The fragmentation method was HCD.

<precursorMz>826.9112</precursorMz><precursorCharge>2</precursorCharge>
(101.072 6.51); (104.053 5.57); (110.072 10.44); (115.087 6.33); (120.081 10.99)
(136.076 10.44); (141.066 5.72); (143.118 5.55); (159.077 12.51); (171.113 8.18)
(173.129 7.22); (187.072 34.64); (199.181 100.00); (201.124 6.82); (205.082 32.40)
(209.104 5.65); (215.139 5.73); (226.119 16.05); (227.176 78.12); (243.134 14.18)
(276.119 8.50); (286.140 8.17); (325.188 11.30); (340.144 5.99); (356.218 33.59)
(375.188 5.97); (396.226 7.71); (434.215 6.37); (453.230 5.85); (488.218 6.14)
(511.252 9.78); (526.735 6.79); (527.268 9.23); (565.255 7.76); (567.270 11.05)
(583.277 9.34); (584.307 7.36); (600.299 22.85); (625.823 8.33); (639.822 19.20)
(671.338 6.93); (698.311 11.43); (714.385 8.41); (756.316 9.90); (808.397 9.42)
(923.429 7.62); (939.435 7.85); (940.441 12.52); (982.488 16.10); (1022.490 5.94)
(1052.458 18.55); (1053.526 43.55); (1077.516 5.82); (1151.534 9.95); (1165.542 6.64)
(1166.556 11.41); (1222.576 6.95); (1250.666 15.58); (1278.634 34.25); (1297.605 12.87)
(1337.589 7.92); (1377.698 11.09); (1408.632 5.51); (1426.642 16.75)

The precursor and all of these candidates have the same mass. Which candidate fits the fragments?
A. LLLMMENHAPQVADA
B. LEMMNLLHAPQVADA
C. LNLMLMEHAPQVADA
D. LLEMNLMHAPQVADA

Answer: D

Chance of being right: 99%
Assignments:
y2 205.082
y3 276.119
y4 375.188
y6 600.299
y7 671.338
y8 808.397
y9 939.435
y11 1166.556
y12 1297.605
y13 1426.642
b2 227.176
b3 356.218
b6 714.385
b8 982.488
b9 1053.526
b9(2+) 527.268
b11 1278.634
b11(2+) 639.822
b12 1377.698
y2-H2O 187.072
y6-NH3 583.277
y13-H2O 1408.632
a2 199.181
internal-VA-CO 143.118
internal-VA 171.113
internal-HA 209.104
internal-LE-CO 215.139
internal-PQ 226.119
internal-LE 243.134
internal-VAD 286.140
internal-PQV 325.188
internal-MHA 340.144
internal-APQV 396.226
internal-HAPQ 434.215
internal-LMHA 453.230
internal-LEMN 488.218
internal-PQVAD 511.252
Q immonium 101.072
M immonium 104.053
H immonium 110.072